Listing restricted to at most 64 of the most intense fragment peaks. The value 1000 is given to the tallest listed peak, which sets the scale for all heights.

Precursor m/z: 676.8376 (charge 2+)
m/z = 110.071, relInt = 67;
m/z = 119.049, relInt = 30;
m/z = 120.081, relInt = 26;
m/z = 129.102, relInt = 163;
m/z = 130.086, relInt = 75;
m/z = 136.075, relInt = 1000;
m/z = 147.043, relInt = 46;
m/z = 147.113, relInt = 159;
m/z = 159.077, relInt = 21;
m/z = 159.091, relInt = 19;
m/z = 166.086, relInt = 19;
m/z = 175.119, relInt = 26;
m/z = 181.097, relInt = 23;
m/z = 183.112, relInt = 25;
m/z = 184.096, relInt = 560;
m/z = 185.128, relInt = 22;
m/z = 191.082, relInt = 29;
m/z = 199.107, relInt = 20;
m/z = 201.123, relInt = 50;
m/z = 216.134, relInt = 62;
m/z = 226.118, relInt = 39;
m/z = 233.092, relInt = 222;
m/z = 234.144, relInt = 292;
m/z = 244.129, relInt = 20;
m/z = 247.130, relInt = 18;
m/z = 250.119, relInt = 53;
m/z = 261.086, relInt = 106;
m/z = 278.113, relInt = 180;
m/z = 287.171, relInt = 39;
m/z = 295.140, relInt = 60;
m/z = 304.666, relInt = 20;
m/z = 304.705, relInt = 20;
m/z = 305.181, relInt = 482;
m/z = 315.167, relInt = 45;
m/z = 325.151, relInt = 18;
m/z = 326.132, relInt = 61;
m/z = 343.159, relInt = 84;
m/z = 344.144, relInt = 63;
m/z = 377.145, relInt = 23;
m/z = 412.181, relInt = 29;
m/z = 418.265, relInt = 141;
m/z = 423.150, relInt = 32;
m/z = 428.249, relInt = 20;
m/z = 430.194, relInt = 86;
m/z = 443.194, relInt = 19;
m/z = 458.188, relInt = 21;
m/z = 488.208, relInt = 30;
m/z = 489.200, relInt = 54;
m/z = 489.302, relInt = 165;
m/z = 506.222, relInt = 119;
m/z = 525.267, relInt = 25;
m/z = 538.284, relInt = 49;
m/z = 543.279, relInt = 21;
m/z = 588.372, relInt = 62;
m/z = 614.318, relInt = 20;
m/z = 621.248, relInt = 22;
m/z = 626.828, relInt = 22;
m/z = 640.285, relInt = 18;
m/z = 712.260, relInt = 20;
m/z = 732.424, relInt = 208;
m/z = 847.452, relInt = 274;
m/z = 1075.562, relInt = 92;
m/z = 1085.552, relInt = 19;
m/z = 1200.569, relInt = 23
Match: YNK[Succinyl]DGSVAIASK [90%]
PTMs: succinylation on K3 | Matched intensity: 70% | Bonds covered: 9 of 11 | Source protein: Succinyl-CoA:3-ketoacid coenzyme A transferase 1, mitochondrial (Oxct1, Q9D0K2) | Position in protein: 174-185 | Taxon: Mus musculus | Stretches of unproven order: Y1-N2, G5-S6
Annotation:
ion	m/z
y1-H2O	129.10
y1-NH3	130.09
Imm-Y	136.08
y1	147.11
int(AS)	159.08
int(AI)	185.13
y2-H2O	216.13
int(GSV-H2O)	226.12
y2	234.14
int(GSV)	244.13
a2	250.12
b2-NH3	261.09
b2	278.11
y3-H2O	287.17
y3	305.18
int(GSVA)	315.17
int(NK[Succinyl])	343.16
int(K[Succinyl]D)	344.14
y4	418.27
int(NK[Succinyl]D)	458.19
b3-H2O	488.21
b3-NH3	489.20
y5	489.30
b3	506.22
y10++	538.28
y6	588.37
b4	621.25
y8	732.42
y9	847.45
y10	1075.56

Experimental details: The sample originates from Mus musculus. Conditions of this sample: strain: C57BL/6; material: brain tissue; treatment: sham (saline injection); time: 3 days after surgery; extract: succinyllysine-enriched peptides. Digestion: trypsin. These are HCD spectra acquired on Q Exactive HF.